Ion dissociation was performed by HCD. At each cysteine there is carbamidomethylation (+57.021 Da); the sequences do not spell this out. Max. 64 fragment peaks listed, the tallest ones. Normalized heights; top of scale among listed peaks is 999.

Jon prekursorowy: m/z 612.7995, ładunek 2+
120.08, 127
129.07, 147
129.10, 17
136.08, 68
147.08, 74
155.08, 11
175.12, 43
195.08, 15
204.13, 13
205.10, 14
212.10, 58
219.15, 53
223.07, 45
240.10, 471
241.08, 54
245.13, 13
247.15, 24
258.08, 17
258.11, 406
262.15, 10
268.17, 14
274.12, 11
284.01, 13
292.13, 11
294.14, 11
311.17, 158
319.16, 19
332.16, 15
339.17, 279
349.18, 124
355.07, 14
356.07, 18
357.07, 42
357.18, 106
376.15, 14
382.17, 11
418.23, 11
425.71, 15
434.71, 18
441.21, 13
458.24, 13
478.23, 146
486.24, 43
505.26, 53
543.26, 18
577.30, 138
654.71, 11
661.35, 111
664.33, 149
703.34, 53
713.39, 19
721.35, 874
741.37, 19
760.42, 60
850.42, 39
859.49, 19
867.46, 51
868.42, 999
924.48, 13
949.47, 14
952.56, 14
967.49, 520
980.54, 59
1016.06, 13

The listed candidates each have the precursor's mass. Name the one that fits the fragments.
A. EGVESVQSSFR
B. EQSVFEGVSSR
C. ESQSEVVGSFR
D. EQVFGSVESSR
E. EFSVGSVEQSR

The answer is D. A count of matched b and y ions gives 1 for A, 5 for B, 1 for C, 12 for D and 2 for E.

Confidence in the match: confident
Explained peaks: {"120.08": "immonium F", "175.12": "y1", "205.10": "internal FG", "219.15": "internal VF-CO", "240.10": "b2-H2O", "241.08": "b2-NH3", "245.13": "y2-NH3", "247.15": "internal VF", "258.11": "b2", "262.15": "y2", "274.12": "internal FGS-H2O", "292.13": "internal FGS", "332.16": "y3-NH3", "339.17": "b3-H2O", "349.18": "y3", "357.18": "b3", "425.71": "y8-H2O^2+", "434.71": "y8^2+", "478.23": "y4", "486.24": "b4-H2O", "543.26": "b5-H2O", "577.30": "y5", "664.33": "y6", "703.34": "y7-H2O", "721.35": "y7", "850.42": "y8-H2O", "868.42": "y8", "967.49": "y9"}